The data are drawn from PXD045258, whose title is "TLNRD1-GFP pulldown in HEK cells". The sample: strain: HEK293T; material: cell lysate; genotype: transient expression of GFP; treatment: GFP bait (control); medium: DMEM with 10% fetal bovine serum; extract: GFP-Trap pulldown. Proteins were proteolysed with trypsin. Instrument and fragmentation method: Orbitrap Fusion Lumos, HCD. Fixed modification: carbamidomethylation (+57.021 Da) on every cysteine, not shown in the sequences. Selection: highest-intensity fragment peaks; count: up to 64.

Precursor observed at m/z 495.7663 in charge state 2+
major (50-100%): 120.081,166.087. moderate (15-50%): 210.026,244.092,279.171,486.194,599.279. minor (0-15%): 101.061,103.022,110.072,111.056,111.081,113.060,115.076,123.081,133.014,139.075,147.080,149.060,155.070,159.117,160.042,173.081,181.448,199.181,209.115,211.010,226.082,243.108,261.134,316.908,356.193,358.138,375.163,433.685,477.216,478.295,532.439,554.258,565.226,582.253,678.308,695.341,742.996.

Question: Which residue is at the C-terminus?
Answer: F = phenylalanine.

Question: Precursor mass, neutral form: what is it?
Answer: Neutral mass: 989.518 Da; formula: (m/z − 1.00728) × 2.

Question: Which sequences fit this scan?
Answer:
1. NENQLIIF (confidence 0.99)

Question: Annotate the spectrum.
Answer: 120.081 = F immonium, 166.087 = y1, 226.082 = b2-H2O, 243.108 = int. NQ, 244.092 = b2, 279.171 = y2, 356.193 = int. NQL, 358.138 = b3, 486.194 = b4, 582.253 = b5-NH3, 599.279 = b5, 695.341 = b6-NH3